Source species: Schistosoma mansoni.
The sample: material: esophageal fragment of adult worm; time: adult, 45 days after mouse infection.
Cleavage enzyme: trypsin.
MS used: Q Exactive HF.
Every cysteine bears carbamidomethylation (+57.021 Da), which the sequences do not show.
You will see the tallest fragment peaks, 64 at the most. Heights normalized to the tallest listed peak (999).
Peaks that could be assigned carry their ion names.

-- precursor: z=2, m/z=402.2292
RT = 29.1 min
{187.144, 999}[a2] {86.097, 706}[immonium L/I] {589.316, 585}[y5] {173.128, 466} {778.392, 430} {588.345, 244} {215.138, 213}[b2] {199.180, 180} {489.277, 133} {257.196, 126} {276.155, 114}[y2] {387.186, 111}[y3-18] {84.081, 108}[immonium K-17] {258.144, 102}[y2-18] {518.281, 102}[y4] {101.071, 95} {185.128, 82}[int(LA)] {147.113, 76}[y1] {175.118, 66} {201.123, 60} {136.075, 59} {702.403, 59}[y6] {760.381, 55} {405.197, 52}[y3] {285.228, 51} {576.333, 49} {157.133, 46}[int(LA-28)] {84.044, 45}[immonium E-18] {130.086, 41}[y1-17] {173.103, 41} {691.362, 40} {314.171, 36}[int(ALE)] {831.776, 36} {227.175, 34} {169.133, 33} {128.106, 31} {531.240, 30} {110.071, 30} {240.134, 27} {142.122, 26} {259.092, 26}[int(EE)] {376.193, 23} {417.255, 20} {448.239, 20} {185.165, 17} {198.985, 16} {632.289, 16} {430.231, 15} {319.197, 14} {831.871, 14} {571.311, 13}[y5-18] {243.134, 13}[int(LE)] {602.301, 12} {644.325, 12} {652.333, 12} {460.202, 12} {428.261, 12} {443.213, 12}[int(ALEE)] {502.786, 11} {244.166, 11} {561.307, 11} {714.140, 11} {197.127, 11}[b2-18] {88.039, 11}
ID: TLALEEK [99%]
Calculated mass: 802.4436 Da | Precursor mass error: +0.3 ppm | Intensity explained: 58% | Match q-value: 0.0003 | Neutral mass: 802.444 Da | Stretches of unproven order: none
Probable second peptide in the scan: SILISDKEATK/3 at m/z 402.23, with b2 201.123, y3 319.197, y4 448.239, y5 576.333, y6 691.362, y7 778.392